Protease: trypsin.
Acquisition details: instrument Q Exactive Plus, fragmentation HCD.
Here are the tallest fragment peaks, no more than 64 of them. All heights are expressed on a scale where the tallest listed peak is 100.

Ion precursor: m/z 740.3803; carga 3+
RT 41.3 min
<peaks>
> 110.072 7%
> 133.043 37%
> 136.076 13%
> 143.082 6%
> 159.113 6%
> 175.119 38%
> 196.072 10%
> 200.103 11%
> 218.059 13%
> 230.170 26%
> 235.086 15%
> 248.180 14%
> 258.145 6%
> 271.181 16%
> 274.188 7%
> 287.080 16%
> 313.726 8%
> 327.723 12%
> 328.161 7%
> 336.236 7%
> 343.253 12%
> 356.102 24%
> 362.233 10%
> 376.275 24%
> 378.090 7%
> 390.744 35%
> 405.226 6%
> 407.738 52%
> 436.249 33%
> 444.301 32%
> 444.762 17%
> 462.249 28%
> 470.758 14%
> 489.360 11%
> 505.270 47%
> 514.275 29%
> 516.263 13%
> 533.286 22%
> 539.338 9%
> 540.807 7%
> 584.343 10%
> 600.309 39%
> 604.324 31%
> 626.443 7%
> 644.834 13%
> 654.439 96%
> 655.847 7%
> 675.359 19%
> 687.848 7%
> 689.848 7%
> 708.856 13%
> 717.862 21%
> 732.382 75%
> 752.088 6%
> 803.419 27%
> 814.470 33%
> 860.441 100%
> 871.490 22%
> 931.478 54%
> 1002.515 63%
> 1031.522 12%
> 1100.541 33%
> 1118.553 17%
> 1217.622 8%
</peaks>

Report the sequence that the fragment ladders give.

Precursor m/z 740.3803 at 3+ works out to 2218.119 Da neutral mass.

y ions, from the C-terminus, starting at water plus a proton (19.018):
y1 175.119: +156.101 = R
y2 274.188: +99.069 = V
y3 405.226: +131.038 = M
y4 462.249: +57.023 = G
y5 533.286: +71.037 = A
y6 604.324: +71.038 = A
y7 675.359: +71.035 = A
y8 732.382: +57.023 = G
y9 803.419: +71.037 = A
y10 860.441: +57.022 = G
y11 931.478: +71.037 = A
y12 1002.515: +71.037 = A
Mass difference, last y ion to MH+: 1216.61 = a gap (residues unknown)

From the N-terminus, the b series, with one proton (1.007) as its origin:
b1 343.253: +342.246 = L/I with the terminal +229.16
b2 444.301: +101.048 = T
b4 654.439: +210.138 = a gap that may be L/I + P (this step gives no order)
b5 814.470: +160.031 = C(+57.02)
b6 871.490: +57.020 = G
b7 1031.522: +160.032 = C(+57.02)
b8 1118.553: +87.031 = S
b9 1217.622: +99.069 = V

These singly charged ions give only part of the sequence: [TMT6plex]-LT{210.138}C[Carbamidomethyl]GC[Carbamidomethyl]SVAAGAGAAAGMVR. Mass does not tell L from I, so L stands for either.

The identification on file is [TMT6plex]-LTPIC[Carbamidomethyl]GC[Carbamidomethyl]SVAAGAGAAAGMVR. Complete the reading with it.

The gap of 210.138 is PI, calculated 210.137.
The whole peptide comes to 2218.122 Da, against 2218.119 measured.

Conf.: confident, 99%
Peaks accounted for: 175.119 is y1; 274.188 is y2; 405.226 is y3; 462.249 is y4; 533.286 is y5; 604.324 is y6; 675.359 is y7; 732.382 is y8; 803.419 is y9; 860.441 is y10; 931.478 is y11; 1002.515 is y12; 343.253 is b1; 444.301 is b2; 654.439 is b4; 814.470 is b5; 871.490 is b6; 1031.522 is b7; 1118.553 is b8; 1217.622 is b9; 516.263 is y5-NH3; 1100.541 is b8-H2O; 626.443 is a4; 143.082 is internal AA; 200.103 is internal AAG; 218.059 is internal C[Carbamidomethyl]G; 258.145 is internal SVA; 378.090 is internal C[Carbamidomethyl]GC[Carbamidomethyl]; 133.043 is imm(C(cam)); 230.170 is tag ion